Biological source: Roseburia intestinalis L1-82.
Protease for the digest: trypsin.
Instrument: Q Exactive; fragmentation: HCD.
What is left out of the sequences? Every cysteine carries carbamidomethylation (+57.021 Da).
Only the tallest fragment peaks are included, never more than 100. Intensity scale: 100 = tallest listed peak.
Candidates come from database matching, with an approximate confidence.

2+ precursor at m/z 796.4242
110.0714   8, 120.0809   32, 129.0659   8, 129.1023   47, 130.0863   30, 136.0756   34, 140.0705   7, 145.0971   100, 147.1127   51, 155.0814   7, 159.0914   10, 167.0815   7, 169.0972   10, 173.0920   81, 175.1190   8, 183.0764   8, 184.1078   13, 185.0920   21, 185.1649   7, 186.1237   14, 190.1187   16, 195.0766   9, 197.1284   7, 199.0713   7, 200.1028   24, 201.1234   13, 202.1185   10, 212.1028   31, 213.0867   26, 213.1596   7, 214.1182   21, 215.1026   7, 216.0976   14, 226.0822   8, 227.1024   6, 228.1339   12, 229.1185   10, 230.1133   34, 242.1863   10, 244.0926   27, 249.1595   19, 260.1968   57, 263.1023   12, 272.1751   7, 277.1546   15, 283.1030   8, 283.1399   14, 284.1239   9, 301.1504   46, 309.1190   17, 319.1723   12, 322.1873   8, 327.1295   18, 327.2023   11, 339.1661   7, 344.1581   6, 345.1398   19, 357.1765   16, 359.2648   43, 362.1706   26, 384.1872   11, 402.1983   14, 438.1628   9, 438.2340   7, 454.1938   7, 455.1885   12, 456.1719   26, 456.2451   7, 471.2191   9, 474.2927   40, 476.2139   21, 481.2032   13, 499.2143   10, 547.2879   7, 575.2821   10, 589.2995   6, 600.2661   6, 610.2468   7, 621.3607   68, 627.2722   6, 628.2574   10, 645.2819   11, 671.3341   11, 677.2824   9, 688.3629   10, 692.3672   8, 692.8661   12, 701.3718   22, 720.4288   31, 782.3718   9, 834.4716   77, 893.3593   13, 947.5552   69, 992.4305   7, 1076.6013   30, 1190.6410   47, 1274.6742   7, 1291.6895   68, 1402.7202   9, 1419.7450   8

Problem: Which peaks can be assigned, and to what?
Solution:
ion	m/z
y1	147.11
y2	260.20
y3	359.26
y4	474.29
y5	621.36
y6	720.43
y7	834.47
y8	947.56
y9	1076.60
y10	1190.64
y11	1291.69
y12	1419.75
b2	173.09
b3	301.15
b4	402.20
b6	645.28
y1-H2O	129.10
y1-NH3	130.09
y2-H2O	242.19
y12-NH3	1402.72
y12-H2O^2	701.37
b2-H2O	155.08
b3-H2O	283.14
b3-NH3	284.12
b4-H2O	384.19
b5-NH3	499.21
b6-H2O	627.27
b6-NH3	628.26
a2	145.10
int VL-CO	185.16
int NV-CO	186.12
int AQ	200.10
int QT-CO	202.12
int QT-H2O	212.10
int VL	213.16
int NV	214.12
int DV	215.10
int TN	216.10
int NE-H2O	226.08
int LN	228.13
int QT	230.11
int NE	244.09
int FD	263.10
int TNE-H2O	327.13
int LNV	327.20
int NEL-H2O	339.17
int QTN	344.16
int TNE	345.14
int NEL	357.18
int VFD	362.17
int ELNV	456.25
int NELN	471.22
int NVFD	476.21
immonium F	120.08

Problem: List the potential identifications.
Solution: TAQTNELNVFDVLK
Confidence: 99%
Alternatives: none in contention

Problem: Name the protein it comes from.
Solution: Large ribosomal subunit protein uL4 (rplD, C7GD04), residues 174 to 187.